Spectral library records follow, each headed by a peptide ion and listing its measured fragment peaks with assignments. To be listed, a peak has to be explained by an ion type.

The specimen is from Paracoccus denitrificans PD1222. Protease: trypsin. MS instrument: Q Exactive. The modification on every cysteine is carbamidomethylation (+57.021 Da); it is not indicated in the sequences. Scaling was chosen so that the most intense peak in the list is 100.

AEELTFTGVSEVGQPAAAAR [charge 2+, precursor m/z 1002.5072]
{173.091, 7} = a(2)
{175.120, 26} = y(1)
{201.088, 24} = b(2)
{317.194, 12} = y(3)
{330.131, 34} = b(3)
{443.219, 9} = b(4)
{556.321, 68} = y(6)
{741.397, 43} = y(8)
{840.471, 30} = y(9)
{969.512, 10} = y(10)
{1056.545, 100} = y(11)
{1155.608, 11} = y(12)
{1212.634, 69} = y(13)
{1313.689, 62} = y(14)
{1460.744, 51} = y(15)
{1561.781, 9} = y(16)
{1562.787, 14} = y(16) M+1
ID confidence: firm, 99%

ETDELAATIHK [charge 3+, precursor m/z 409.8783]
{86.097, 100} = imm L/I
{88.040, 24} = imm D
{102.056, 37} = a(1)
{110.072, 35} = imm H
{115.087, 12} = internal AA-CO
{129.102, 12} = y(1)-H2O
{130.087, 11} = y(1)-NH3
{143.082, 8} = internal AA
{147.113, 23} = y(1)
{157.134, 16} = internal LA-CO
{185.128, 12} = internal LA
{197.128, 9} = internal TI-H2O
{199.072, 7} = internal TD-H2O
{203.102, 5} = a(2)
{213.087, 25} = b(2)-H2O
{215.139, 13} = internal TI
{217.082, 45} = internal TD
{243.134, 6} = internal EL
{245.077, 91} = internal DE
{249.656, 8} = y(4)++
{251.151, 11} = internal IH
{266.161, 25} = y(2)-H2O
{284.172, 55} = y(2)
{311.687, 6} = y(6)-H2O++
{320.693, 17} = y(6)++
{328.114, 16} = b(3)-H2O
{340.150, 5} = internal DEL-H2O
{346.125, 9} = b(3)
{352.199, 8} = internal TIH
{358.161, 16} = internal DEL
{377.234, 12} = y(7)++
{397.256, 18} = y(3)
{423.235, 11} = internal ATIH
{432.751, 15} = y(8)-H2O++
{457.156, 16} = b(4)-H2O
{498.305, 36} = y(4)
{551.330, 10} = y(5)-H2O
{569.341, 51} = y(5)
{622.370, 7} = y(6)-H2O
{640.378, 53} = y(6)
{753.463, 15} = y(7)
ID confidence: firm, 99%